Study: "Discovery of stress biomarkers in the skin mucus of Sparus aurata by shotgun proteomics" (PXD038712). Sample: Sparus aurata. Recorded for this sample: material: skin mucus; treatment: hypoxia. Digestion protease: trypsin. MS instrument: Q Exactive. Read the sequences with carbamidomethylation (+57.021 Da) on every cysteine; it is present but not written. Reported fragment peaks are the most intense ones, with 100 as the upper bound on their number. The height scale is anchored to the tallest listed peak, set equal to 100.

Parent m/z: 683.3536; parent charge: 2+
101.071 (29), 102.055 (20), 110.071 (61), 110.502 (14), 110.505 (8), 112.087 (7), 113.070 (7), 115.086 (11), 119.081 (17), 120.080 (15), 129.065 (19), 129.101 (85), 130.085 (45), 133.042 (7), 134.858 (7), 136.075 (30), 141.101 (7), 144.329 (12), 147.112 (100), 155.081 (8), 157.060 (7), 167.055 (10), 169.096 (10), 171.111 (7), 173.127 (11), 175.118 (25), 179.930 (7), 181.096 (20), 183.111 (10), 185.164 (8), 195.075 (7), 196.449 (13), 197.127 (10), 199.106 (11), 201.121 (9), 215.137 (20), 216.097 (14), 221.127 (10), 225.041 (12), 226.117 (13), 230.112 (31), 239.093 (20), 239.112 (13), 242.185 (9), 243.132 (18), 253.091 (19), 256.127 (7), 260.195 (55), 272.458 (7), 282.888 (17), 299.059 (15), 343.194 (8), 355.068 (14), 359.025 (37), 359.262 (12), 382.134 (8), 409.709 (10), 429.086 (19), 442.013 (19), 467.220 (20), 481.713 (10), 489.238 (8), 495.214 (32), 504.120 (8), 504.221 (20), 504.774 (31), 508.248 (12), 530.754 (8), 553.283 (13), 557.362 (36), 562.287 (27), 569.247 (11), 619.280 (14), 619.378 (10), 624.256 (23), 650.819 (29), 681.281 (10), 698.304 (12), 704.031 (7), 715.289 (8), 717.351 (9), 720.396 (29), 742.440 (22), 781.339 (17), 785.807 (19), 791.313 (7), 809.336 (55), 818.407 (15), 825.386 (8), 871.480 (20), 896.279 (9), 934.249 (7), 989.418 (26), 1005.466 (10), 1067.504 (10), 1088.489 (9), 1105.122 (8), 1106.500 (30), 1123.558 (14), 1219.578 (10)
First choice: LEDHEGQPTVLK
How sure: 99%
Alternatives: none
Mods: none | Chemical formula: C59H96N16O21 | Precursor error: -0.7 ppm | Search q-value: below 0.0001 | Protein match: Cysteine--tRNA ligase, cytoplasmic (CARS1, A0A671X7Q2) | Protein positions: 714-725 | Measured neutral mass: 1364.693 Da
Ion assignments:
mz,ion
101.071,Imm-Q
102.055,Imm-E
110.071,Imm-H
129.101,y1-H2O
130.085,y1-NH3
147.112,y1
215.137,a2
242.185,y2-H2O
243.132,b2
260.195,y2
359.262,y3
382.134,EDH internal
467.220,a4
495.214,b4
504.221,b9++
504.774,y9++
553.283,y10-H2O++
557.362,y5
562.287,y10++
624.256,b5
681.281,b6
742.440,y7
781.339,a7
809.336,b7
871.480,y8
989.418,b9-H2O
1088.489,b10-H2O
1106.500,b10
1123.558,y10
1219.578,b11